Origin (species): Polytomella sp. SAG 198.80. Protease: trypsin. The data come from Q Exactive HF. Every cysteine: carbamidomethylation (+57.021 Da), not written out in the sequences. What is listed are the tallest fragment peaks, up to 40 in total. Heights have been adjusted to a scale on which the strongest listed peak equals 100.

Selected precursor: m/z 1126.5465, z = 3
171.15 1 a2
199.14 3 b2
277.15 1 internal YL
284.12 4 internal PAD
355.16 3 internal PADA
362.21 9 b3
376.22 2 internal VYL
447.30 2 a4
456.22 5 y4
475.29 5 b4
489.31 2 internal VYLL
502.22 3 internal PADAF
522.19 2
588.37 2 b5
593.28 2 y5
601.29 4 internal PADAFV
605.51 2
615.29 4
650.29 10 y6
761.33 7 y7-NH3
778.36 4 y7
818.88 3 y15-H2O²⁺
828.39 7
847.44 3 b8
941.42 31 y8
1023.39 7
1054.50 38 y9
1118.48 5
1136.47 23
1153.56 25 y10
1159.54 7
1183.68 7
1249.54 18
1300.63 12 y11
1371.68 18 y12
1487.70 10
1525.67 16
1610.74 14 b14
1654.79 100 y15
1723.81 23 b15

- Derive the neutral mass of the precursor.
  Using (m/z − 1.00728) × 3, the mass is 3376.618 Da.

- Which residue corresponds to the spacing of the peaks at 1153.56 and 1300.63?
  Peak-to-peak difference 147.07; matches phenylalanine (F), residue mass 147.07.

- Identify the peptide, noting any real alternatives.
  VVYLLGSDDFKDEEIPADAFVIYQGHHGDK
Reliability: high
Other contenders: none found

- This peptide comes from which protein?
  4Fe-4S Mo/W bis-MGD-type domain-containing protein (PPAR00522_LOCUS2517, A0A7S0YAQ0, Polytomella parva), residues 275 to 304.